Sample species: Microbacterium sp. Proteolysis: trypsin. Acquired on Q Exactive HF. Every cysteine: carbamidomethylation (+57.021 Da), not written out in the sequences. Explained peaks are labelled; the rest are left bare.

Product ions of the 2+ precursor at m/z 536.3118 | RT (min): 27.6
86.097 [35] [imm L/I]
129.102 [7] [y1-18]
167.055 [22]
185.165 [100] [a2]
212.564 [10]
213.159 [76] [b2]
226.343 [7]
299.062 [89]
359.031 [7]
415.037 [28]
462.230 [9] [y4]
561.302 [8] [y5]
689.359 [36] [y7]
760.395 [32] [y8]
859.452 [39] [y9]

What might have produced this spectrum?
VIVAGAVSNNK
Confidence: very high, 99%

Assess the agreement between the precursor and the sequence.
Using the theoretical m/z of 536.3115, one obtains an error of +0.6 ppm.

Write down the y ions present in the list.
y4, y5, y7, y8 and y9.

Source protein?
Pyruvate kinase (MLI01_18740, A0A4Y4B869, Microbacterium maritypicum), residues 144 to 154; it is shared, with other genes numbering 1.